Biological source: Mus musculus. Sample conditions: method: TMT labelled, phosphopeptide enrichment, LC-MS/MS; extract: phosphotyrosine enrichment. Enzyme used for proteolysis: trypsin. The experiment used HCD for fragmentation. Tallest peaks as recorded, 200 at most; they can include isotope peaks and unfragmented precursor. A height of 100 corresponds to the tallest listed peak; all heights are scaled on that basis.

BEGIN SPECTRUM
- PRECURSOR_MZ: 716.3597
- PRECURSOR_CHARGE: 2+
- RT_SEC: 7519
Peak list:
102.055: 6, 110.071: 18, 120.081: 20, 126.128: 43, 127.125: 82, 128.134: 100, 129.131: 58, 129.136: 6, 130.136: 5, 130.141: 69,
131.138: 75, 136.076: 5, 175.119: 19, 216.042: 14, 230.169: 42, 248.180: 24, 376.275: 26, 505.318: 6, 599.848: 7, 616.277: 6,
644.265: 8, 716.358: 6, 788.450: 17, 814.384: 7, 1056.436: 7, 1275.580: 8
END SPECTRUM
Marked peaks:
  376.28 y1
  505.32 y2
  788.45 y4
  644.27 b3
  1056.44 b6
  716.36 p(2+)
  102.06 Imm-E
  136.08 Imm-Y
  216.04 Imm-Y(ph)
  230.17 cleaved tag
  126.13 reporter ion
  127.13 reporter ion
  128.13 reporter ion
  129.13 reporter ion
  129.14 reporter ion
  130.14 reporter ion
  130.14 reporter ion
  131.14 reporter ion
Peptide call: [TMT6plex]-Y[Phospho]GNPWEK[TMT6plex]
Probability: 98%
Molecular formula: C58[13C]8H97N12[15N]2O19P | Monoisotopic mass: 1430.7001 Da | Intensity explained: 84% | Bond coverage: 3 of 6 | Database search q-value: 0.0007 | Neutral mass: 1430.705 Da | Order not shown by the fragments: Y1-N3, P4-W5